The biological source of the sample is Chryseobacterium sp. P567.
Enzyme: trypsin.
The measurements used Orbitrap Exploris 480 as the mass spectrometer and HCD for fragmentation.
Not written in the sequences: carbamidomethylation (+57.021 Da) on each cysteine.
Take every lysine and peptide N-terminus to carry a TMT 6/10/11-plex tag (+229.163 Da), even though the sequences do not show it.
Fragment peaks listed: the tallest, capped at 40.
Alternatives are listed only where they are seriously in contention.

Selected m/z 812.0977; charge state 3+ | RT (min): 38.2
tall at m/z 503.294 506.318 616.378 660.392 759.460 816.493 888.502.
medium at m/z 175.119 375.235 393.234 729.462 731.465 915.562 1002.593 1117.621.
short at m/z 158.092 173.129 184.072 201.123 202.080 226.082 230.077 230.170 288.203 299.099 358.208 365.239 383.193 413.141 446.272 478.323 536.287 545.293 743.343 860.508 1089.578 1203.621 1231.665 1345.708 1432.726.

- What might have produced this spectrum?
  YLPGVENSNNDSVSIIGASLR
Estimated probability: 0.99

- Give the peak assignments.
  506.318 (b2), 816.493 (y8), 759.460 (b5), 503.294 (y5), 660.392 (b4), 616.378 (y6), 888.502 (b6), 1002.593 (y10), 393.234 (b1), 731.465 (a5), 915.562 (y9), 729.462 (y7), 175.119 (y1), 1117.621 (y11), 375.235 (y3), 1231.665 (y12), 202.080 (internal NS), 478.323 (a2), 230.170 (tag ion), 446.272 (y4), 1089.578 (b8), 1345.708 (y13), 173.129 (internal SI-CO), 383.193 (internal PGVE), 288.203 (y2), 860.508 (a6), 1203.621 (b9), 358.208 (y3-NH3), 184.072 (internal NS-H2O), 201.123 (internal SI), 230.077 (internal ND), 158.092 (y1-NH3)

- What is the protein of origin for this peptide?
  Glucokinase (EU348_16205, A0A411DQJ4, Chryseobacterium indologenes), residues 10 to 30.

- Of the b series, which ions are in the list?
  b1, b2, b4, b5, b6, b8 and b9.

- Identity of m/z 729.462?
  Ion: y7. m/z: 729.462. Corresponds to the last 7 residues (IIGASLR), charge 1+.

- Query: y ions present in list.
  y1, y2, y3, y4, y5, y6, y7, y8, y9, y10, y11, y12 and y13.